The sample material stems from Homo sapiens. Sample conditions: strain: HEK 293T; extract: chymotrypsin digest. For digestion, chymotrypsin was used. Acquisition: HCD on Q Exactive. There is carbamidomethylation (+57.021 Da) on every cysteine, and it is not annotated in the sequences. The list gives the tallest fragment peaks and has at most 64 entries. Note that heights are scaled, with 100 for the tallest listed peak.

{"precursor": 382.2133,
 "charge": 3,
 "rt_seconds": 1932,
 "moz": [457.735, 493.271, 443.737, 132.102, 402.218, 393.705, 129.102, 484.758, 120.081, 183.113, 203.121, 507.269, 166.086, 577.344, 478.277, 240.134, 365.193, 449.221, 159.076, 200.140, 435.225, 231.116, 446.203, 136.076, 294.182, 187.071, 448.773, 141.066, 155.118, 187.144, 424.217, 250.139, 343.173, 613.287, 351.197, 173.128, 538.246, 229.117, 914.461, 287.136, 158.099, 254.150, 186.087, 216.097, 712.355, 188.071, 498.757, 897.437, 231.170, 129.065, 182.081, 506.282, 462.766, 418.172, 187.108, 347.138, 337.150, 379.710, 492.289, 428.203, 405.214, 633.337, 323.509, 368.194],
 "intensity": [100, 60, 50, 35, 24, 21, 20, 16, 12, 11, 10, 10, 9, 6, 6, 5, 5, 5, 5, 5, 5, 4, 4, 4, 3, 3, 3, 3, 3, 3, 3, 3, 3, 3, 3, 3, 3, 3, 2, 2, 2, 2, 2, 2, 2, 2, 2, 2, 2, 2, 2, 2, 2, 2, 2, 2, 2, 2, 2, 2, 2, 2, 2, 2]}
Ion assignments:
132.102,y1 +L
231.170,y2 +V
343.173,b3 +RAD
250.139,b4++ +R
365.193,b6++ +MV
393.705,b7++ +G
914.461,b8 +Q
457.735,b8++
507.269,b9++ +V
613.287,b5-NH3
712.355,b6-NH3
897.437,b8-NH3
449.221,b8-NH3++
498.757,b9-NH3++
Putative IDs:
1. RADRMVGQVL - 99%
Modified residues: none; Cleavages seen: 6 of 9; From protein: Eukaryotic translation initiation factor 2 subunit 3 (EIF2S3, P41091); Residues: 349-358; Organism: Homo sapiens; Residues the ladder does not order: R1-D3, M5-V6